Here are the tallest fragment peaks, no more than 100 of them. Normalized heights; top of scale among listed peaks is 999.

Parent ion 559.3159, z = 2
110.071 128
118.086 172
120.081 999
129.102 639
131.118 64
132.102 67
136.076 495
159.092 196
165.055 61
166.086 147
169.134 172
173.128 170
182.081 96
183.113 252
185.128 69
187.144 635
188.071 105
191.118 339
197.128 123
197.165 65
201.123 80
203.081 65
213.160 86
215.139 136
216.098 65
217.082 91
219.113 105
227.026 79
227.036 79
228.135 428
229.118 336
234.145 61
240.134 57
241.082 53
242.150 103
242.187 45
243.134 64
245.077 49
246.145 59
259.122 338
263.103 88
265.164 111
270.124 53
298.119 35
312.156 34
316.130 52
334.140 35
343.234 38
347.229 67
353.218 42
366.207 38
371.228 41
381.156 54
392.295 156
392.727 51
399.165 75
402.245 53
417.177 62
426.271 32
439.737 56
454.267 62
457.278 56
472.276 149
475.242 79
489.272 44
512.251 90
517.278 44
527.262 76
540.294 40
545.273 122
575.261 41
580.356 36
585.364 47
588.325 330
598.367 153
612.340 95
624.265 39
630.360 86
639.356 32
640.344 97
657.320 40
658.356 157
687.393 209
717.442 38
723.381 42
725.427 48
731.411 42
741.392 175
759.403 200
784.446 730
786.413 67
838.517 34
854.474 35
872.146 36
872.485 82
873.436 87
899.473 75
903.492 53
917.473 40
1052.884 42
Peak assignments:
m/z 187.14: a_2
m/z 228.14: y_2-H2O
m/z 229.12: y_2-NH3
m/z 759.40: b_6
m/z 159.09: Imm-W
m/z 741.39: b_6-H2O
m/z 118.09: y_1
m/z 658.36: b_5
m/z 472.28: b_4
m/z 215.14: b_2
m/z 197.13: b_2-H2O
m/z 545.27: internal KEWT
m/z 640.34: b_5-H2O
m/z 630.36: a_5
m/z 872.49: b_7
m/z 399.17: internal EWT-H2O
m/z 454.27: b_4-H2O
m/z 417.18: internal EWT
m/z 246.15: y_2
m/z 903.49: y_7
m/z 731.41: a_6
m/z 353.22: internal LKE-H2O
m/z 371.23: internal LKE
m/z 343.23: b_3
m/z 854.47: b_7-H2O
Sequence: TLKEWTLQV - high
Chemical formula: C52H84N12O15; Precursor error: -0.6 ppm; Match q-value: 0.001; Species: Homo sapiens; Measured neutral mass: 1116.617 Da; Order taken from the database: T1-L2

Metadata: The sample was prepared from Homo sapiens. Sample conditions: material: lung tumor tissue; clinical group: non-small cell lung carcinoma; extract: MHC class I immunoprecipitation (W6/32), eluted peptides. The samples were not digested with a protease. Spectrometer: orbitrap.